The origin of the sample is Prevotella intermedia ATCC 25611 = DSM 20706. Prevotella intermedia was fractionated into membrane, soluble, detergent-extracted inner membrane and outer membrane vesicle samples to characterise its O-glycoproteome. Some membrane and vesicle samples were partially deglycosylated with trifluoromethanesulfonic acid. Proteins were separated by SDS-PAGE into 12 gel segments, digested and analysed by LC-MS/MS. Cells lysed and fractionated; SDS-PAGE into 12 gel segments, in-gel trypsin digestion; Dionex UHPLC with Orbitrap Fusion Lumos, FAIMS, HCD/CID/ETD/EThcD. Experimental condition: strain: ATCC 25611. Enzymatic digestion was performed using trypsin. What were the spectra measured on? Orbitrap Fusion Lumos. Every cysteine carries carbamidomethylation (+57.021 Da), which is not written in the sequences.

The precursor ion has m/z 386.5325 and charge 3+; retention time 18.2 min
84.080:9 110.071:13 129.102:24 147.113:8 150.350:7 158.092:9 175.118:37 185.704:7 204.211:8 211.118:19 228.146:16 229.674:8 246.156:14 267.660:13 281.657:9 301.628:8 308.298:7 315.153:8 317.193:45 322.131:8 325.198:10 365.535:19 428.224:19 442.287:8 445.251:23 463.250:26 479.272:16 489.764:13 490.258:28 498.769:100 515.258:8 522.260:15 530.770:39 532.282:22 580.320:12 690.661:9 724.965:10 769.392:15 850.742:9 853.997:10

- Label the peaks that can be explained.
  158.092 y1-NH3 | 175.118 y1 | 228.146 y2-H2O | 246.156 y2 | 317.193 y3 | 325.198 b3 | 428.224 y4-NH3 | 445.251 y4 | 479.272 b5 | 498.769 y10-CH4SO(2+) | 515.258 y5-NH3 | 522.260 y10-NH3(2+) | 530.770 y10(2+) | 532.282 y5 | 769.392 y8-CH4SO

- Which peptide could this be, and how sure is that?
  PARPGM(+15.99)SQAAR (fairly confident); else PARP(+15.99)GMSQAAR (doubtful)
These differ only in where the modification sits.

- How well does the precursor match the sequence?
  The calculated m/z comes out at 386.5330, for an error of -1.3 ppm.

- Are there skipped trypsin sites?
  None were missed.

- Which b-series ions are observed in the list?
  b3 and b5.